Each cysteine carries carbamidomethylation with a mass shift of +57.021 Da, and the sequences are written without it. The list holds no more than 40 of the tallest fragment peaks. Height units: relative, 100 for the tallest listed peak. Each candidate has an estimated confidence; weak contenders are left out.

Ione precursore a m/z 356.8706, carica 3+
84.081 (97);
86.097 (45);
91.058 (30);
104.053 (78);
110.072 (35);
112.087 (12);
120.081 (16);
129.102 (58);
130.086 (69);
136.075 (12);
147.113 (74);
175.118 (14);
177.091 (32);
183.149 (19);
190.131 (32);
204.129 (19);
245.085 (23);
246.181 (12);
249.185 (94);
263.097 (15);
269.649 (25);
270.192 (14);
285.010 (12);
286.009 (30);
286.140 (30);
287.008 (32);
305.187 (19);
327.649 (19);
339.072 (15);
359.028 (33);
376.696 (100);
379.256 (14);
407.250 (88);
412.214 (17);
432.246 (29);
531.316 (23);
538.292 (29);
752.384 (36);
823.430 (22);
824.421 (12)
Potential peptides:
1. RLHMVDAVK (99%)
Molecular formula: C46H81N15O12S; Calculated mass: 1067.5910 Da; Mass error: -0.9 ppm; Explained intensity: 67%; Backbone bonds with an ion: 7 of 8; Protein's organism: Bacillus atrophaeus; Neutral mass: 1067.590 Da; Stretches of unproven order: R1-L2
Annotated peaks: 84.081 immonium K-NH3 | 86.097 immonium L/I | 104.053 immonium M | 110.072 immonium H | 112.087 immonium R-NH3 | 129.102 y1-H2O | 130.086 y1-NH3 | 147.113 y1 | 204.129 b3²⁺ | 246.181 y2 | 269.649 b4²⁺ | 270.192 b2 | 286.140 internal-VDA | 376.696 b6²⁺ | 379.256 a3 | 407.250 b3 | 412.214 b7²⁺ | 432.246 y4 | 531.316 y5 | 538.292 b4 | 752.384 b6 | 823.430 b7

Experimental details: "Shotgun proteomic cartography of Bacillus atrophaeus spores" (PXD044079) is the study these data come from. Source species: Bacillus atrophaeus ATCC 9372. Conditions of this sample: strain: ATCC 9372; material: spores; extract: SDS-PAGE single band, trypsin digest. Proteolysis: trypsin. Spectra were acquired on Q Exactive HF.